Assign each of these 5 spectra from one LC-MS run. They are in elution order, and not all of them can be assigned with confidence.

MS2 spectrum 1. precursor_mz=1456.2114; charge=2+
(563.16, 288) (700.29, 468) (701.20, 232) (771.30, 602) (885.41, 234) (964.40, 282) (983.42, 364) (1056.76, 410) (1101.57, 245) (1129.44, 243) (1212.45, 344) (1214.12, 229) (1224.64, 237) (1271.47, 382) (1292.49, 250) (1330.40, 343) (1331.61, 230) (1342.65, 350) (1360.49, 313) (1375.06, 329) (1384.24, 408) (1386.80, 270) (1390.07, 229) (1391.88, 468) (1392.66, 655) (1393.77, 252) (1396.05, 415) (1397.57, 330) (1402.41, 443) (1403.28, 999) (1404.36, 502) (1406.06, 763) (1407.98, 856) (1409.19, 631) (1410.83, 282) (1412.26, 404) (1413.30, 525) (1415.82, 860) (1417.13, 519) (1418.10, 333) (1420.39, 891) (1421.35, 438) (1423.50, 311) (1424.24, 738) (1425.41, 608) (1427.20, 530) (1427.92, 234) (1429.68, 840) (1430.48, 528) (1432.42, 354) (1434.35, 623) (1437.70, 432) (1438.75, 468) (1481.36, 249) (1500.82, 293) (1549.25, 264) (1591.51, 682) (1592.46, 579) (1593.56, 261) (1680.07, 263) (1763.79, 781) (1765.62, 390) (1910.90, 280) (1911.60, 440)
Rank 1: ELQAGTSLSLFGDSYETQVIAHGQGSSK picked at isotope +1
ID confidence: high
Assignments: y(6) 563.16 | y(7) 700.29 | y(7) 13C 701.20 | y(8) 771.30 | y(10) 983.42 | b(11)-H2O 1129.44 | y(12) 1212.45 | y(15) 1591.51 | y(15) 13C 1592.46 | y(17) 1763.79 | y(18) 1910.90

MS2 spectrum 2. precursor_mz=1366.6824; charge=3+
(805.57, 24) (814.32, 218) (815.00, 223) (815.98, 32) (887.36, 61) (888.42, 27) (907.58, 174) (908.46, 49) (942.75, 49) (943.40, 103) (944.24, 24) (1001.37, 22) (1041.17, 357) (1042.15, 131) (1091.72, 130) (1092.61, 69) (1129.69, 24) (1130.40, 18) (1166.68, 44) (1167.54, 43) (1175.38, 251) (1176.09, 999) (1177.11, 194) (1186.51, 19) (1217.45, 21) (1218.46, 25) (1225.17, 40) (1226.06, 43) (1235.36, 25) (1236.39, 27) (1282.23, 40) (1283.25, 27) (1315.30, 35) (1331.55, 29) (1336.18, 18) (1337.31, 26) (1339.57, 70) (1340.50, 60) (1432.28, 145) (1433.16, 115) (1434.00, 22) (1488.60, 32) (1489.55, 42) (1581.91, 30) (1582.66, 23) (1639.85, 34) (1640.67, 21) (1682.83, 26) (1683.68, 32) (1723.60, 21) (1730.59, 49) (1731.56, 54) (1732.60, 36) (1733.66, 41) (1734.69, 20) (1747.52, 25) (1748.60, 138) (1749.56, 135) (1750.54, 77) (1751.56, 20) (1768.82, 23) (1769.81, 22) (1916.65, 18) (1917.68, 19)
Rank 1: LFATEATSDWLNAN[Deamidated]NVPATPVAWPSQEGQNPSLSSIRK
ID confidence: low
Next best: LFATEATSDWLNANN[Deamidated]VPATPVAWPSQEGQNPSLSSIRK (very low); LFATEATSDWLN[Deamidated]ANNVPATPVAWPSQEGQNPSLSSIRK (very low)
The doubt is over which residue is modified.
Assignments (best match): y(15)^2 814.32 | y(16)^2 907.58 | y(17)^2 943.40 | y(19)^2 1041.17 | y(20)^2 1091.72 | y(10) 1129.69 | y(22)^2 1176.09 | y(23)^2 1225.17 | y(24)^2 1282.23 | y(27)^2 1432.28 | y(29)^2 1581.91 | y(31)^2 1682.83 | b(16) 1748.60 | b(16) 13C 1749.56 | y(33)^2 1768.82

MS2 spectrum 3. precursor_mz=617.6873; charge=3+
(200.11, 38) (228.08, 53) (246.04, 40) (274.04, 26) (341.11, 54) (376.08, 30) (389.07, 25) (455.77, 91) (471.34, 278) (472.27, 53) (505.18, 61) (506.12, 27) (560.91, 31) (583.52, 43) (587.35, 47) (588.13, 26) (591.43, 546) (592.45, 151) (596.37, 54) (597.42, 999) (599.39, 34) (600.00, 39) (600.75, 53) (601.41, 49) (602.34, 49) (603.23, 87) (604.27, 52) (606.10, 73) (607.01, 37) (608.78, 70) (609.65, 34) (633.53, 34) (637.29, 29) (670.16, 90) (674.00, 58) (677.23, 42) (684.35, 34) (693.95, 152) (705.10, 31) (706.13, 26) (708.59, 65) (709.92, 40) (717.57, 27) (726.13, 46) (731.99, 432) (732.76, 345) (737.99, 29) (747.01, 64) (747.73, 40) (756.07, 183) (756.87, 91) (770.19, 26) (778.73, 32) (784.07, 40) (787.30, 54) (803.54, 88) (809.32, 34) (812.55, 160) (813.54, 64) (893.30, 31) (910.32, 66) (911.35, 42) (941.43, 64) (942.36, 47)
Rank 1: [Carbamidomethyl]-GLLPEELTPLILETQK
ID confidence: very low
Assignments: a(2) 200.11 | b(2) 228.08 | b(3) 341.11 | y(3) 376.08 | b(8)^2 455.77 | y(8)^2 471.34 | y(4) 505.18 | y(4) 13C 506.12 | y(13)^2 756.07 | y(14)-H2O^2 803.54 | b(7) 809.32 | y(14)^2 812.55 | b(8) 910.32 | b(8) 13C 911.35 | y(8) 941.43 | y(8) 13C 942.36

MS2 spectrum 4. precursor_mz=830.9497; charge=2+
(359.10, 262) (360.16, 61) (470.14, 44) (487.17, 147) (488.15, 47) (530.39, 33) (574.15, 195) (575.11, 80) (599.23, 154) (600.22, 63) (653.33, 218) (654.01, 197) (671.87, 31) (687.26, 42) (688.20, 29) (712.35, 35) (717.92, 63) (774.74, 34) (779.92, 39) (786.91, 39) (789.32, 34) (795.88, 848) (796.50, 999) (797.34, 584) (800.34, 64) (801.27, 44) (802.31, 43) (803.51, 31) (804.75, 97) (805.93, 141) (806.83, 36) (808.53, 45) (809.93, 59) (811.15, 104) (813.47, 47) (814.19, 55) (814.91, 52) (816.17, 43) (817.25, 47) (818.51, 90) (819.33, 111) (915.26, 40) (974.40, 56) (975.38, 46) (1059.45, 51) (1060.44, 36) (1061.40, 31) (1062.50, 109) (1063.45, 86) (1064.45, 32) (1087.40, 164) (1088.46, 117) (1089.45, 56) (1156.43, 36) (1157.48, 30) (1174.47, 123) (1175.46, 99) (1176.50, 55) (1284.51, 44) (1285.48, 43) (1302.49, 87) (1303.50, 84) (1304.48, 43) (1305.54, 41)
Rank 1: [Carbamidomethyl]-GLELYLDLLSQPSR
ID confidence: moderate
Assignments: y(3) 359.10 | y(3) 13C 360.16 | y(4) 487.17 | y(4) 13C 488.15 | y(5) 574.15 | y(5) 13C 575.11 | y(11)^2 653.33 | y(6) 687.26 | y(7) 800.34 | y(8) 915.26 | b(8) 974.40 | a(9) 1059.45 | b(9) 1087.40 | b(9) 13C 1088.46 | b(10)-H2O 1156.43 | b(10)-H2O 13C 1157.48 | b(10) 1174.47 | b(10) 13C 1175.46 | b(11)-H2O 1284.51 | b(11) 1302.49 | b(11) 13C 1303.50

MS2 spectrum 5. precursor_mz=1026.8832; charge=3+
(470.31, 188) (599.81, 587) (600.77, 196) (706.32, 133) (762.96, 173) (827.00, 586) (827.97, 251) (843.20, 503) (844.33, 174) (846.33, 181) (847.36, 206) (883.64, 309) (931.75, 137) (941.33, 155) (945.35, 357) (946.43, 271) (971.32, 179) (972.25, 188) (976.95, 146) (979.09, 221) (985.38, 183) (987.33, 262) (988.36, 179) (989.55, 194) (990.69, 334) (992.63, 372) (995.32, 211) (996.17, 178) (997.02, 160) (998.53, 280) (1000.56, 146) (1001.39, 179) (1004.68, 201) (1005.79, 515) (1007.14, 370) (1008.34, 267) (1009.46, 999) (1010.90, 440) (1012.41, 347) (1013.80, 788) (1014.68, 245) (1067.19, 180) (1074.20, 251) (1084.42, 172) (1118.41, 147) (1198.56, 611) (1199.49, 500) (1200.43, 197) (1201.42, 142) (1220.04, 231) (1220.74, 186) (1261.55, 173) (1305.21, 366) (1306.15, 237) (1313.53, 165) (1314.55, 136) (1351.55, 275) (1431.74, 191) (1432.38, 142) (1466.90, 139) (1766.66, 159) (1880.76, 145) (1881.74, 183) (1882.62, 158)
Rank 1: not identified

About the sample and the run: Experimental condition: material: liver. Digestion of the proteins employed trypsin. Fragmentation by CID. The fragment scans are low resolution (about ±0.5 m/z).